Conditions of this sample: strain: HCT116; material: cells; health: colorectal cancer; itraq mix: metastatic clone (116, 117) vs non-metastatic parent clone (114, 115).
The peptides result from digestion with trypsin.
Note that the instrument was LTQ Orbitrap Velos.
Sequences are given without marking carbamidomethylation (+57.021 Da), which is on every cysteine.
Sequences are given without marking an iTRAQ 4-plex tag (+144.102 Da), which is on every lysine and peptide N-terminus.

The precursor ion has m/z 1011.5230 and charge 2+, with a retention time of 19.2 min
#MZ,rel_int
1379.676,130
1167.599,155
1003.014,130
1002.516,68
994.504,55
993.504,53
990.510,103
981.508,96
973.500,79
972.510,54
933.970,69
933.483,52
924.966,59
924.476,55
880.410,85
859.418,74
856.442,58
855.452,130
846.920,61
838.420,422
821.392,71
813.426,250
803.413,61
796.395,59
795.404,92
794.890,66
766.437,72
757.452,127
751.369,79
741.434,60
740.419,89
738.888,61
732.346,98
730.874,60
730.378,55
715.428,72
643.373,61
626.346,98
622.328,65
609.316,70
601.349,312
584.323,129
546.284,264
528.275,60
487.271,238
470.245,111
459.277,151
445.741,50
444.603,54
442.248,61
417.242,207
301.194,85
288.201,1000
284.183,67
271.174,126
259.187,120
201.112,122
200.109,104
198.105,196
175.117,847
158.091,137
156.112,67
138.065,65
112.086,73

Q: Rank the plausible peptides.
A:
1. RGERPDYKGEEELR: 90%

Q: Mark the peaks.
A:
175.12,y1
288.20,y2
417.24,y3
546.28,y4
732.35,y6
1167.60,y8
1379.68,y10
487.27,b3
643.37,b4
740.42,b5
855.45,b6
738.89,b10++
803.41,b11++
924.48,b13++
158.09,y1-NH3
271.17,y2-NH3
528.28,y4-H2O
470.25,b3-NH3
626.35,b4-NH3
838.42,b6-NH3
730.38,b10-NH3++
794.89,b11-NH3++
859.42,b12-NH3++
459.28,a3
1002.52,precursor-H2O++
1003.01,precursor-NH3++
622.33,internal YKGE
112.09,imm(R-NH3)
730.87,b10-NH3++ iso1
741.43,b5 iso1
795.40,b11-NH3++ iso1
856.44,b6 iso1
924.97,b13++ iso1

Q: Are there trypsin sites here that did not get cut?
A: The count is 2, after R1 and K8.

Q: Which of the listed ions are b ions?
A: b3, b4, b5, b6, b10, b11 and b13.